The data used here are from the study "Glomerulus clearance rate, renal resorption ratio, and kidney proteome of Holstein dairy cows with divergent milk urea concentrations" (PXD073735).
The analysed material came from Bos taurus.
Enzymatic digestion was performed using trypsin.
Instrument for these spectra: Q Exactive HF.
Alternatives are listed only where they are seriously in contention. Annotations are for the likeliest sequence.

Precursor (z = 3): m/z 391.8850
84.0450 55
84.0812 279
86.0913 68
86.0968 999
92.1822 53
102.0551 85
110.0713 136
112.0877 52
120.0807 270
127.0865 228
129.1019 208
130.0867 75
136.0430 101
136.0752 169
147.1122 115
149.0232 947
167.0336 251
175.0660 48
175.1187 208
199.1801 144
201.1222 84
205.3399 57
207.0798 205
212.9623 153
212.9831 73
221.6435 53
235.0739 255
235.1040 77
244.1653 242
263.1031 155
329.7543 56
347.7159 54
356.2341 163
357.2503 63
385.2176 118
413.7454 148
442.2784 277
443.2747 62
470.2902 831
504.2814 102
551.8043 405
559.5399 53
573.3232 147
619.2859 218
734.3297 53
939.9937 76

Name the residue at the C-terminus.
Arginine [R].

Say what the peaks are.
ion	m/z
y1	175.1187
y4	442.2784
y4++	221.6435
y6++	356.2341
y7++	413.7454
y8++	470.2902
y9++	551.8043
b2	235.0739
b5	619.2859
a2	207.0798
int. LDR	385.2176
immonium L/I	86.0968
immonium R-NH3	112.0877

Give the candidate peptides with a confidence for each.
1. AM(diox)LDRIPLGR (90%)

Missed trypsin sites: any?
The peptide has 1, after R5.

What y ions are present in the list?
y1, y4, y6, y7, y8 and y9.

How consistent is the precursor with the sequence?
-0.3 ppm, based on a calculated m/z of 391.8851.

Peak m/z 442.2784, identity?
m/z 442.2784 is assigned as y4, that is, the last 4 residues (PLGR), charge 1+.